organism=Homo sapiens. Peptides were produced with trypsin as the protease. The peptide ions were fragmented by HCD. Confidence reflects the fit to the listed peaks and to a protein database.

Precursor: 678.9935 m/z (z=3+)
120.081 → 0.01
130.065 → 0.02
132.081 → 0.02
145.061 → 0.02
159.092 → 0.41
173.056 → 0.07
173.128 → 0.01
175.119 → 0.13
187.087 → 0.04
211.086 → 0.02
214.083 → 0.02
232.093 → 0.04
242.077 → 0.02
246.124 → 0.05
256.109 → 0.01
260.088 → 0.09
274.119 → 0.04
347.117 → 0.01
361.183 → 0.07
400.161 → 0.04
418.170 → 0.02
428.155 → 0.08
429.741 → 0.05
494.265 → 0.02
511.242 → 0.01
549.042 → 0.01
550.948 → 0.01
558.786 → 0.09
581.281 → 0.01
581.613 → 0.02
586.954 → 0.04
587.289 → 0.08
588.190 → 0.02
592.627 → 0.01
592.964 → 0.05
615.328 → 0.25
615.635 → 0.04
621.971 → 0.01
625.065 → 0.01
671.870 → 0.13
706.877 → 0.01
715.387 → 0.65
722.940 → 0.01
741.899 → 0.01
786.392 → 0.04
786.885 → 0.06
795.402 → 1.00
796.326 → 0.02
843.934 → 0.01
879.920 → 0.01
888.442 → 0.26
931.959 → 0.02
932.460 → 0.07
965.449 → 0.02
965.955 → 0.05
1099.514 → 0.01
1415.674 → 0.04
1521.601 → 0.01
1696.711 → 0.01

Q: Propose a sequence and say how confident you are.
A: DGSWC(+57.02)SILEELRLDADR
Confidence in the match: almost certain, 99%

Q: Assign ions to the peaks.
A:
m/z 795.402: y13 2+
m/z 715.387: y12 2+
m/z 159.092: W immonium
m/z 888.442: y14 2+
m/z 615.328: y10 2+
m/z 175.119: y1
m/z 671.870: y11 2+
m/z 260.088: b3
m/z 558.786: y9 2+
m/z 428.155: b4-H2O
m/z 173.056: b2
m/z 361.183: y3
m/z 786.885: y13-NH3 2+
m/z 246.124: internal SW-CO
m/z 429.741: y7 2+
m/z 786.392: y13-H2O 2+
m/z 232.093: a3
m/z 274.119: internal SW
m/z 494.265: y8 2+
m/z 242.077: b3-H2O
m/z 931.959: y15 2+
m/z 145.061: a2
m/z 588.190: b5-H2O
m/z 256.109: internal SW-H2O
m/z 592.627: y14 3+
m/z 347.117: internal WC(+57.02)
m/z 879.920: y14-NH3 2+
m/z 706.877: y12-NH3 2+